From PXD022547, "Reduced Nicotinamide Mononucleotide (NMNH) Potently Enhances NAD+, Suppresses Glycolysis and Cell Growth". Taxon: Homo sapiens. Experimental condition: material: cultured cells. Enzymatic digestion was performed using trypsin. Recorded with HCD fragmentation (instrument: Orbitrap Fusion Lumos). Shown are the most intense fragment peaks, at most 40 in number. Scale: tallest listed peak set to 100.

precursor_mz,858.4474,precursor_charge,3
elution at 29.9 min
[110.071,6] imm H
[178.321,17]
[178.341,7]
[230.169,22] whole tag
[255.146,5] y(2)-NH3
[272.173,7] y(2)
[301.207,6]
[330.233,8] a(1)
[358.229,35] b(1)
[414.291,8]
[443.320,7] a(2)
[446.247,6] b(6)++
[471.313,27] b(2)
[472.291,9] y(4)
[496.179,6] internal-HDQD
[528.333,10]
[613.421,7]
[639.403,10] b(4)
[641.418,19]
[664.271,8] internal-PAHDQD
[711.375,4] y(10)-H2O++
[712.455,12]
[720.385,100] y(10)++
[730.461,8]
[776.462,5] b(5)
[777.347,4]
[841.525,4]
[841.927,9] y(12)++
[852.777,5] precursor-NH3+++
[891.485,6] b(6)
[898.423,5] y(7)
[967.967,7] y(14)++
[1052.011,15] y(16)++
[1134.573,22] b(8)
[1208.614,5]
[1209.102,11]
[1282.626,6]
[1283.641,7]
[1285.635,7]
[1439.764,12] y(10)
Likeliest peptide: (tmt)-QLPAHDQDPSK(tmt)C(cam)HELSPR, very high, 99%
Mods: a TMT 6/10/11-plex tag on the N-terminus, a TMT 6/10/11-plex tag on K11 and carbamidomethylation on C12; Monoisotopic mass: 2572.3222 Da; Share of listed intensity explained: 72%; Source protein: Testin (TES, Q9UGI8)